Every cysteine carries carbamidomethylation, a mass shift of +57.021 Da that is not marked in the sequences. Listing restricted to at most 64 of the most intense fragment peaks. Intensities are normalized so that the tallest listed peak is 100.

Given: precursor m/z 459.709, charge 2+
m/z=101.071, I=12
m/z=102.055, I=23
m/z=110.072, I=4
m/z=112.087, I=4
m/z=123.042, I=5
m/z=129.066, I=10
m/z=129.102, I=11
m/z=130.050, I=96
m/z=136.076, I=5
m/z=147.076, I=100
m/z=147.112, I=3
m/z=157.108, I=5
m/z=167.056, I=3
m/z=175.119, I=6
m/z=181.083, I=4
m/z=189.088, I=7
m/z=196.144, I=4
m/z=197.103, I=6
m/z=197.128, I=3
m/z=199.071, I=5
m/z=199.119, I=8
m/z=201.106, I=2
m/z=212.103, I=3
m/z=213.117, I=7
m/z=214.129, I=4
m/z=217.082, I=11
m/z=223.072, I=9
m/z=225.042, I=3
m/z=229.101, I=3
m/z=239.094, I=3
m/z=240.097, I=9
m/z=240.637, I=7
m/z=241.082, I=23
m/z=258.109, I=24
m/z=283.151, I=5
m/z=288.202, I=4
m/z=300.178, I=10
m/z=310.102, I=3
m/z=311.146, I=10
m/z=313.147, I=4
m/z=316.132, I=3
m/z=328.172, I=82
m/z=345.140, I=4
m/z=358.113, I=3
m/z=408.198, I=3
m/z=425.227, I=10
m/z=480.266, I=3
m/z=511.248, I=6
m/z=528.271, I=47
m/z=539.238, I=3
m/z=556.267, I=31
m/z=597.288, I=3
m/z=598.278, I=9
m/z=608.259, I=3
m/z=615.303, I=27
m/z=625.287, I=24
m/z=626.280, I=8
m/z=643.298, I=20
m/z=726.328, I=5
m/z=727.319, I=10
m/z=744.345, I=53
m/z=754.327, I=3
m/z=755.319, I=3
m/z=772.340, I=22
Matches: {"RGNPMSEQ": 0.99}
Modifications: none
Molecular formula: C35H59N13O14S
Calculated mass: 917.4025 Da
Explained intensity: 79%
Backbone bonds with an ion: 6 of 7
Precursor neutral mass: 917.403 Da
Order taken from the database: R1-G2
What each peak is: 147.076 y1 +Q | 214.129 b2 +RG | 328.172 b3 +N | 425.227 b4 +P | 213.117 b4++ | 556.267 b5 +M | 643.298 b6 +S | 772.340 b7 +E | 129.066 y1-H2O | 130.050 y1-NH3 | 258.109 y2-H2O | 345.140 y3-H2O | 197.103 b2-NH3 | 311.146 b3-NH3 | 408.198 b4-NH3 | 539.238 b5-NH3 | 625.287 b6-H2O | 313.147 b6-H2O++ | 754.327 b7-H2O | 755.319 b7-NH3 | 300.178 a3 | 528.271 a5 | 615.303 a6 | 744.345 a7 | 189.088 int. SE-CO | 199.071 int. SE-H2O | 201.106 int. PM-CO | 212.103 int. NP | 217.082 int. SE | 229.101 int. PM | 316.132 int. PMS | 101.071 imm. Q | 102.055 imm. E | 112.087 imm. R-NH3

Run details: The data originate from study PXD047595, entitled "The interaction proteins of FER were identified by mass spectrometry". The origin of the sample is Arabidopsis thaliana. Conditions of this sample: genotype: FER-GFP transgenic; treatment: FER-GFP pull-down. Enzyme used for proteolysis: trypsin. Data were collected with HCD fragmentation on Q Exactive Plus.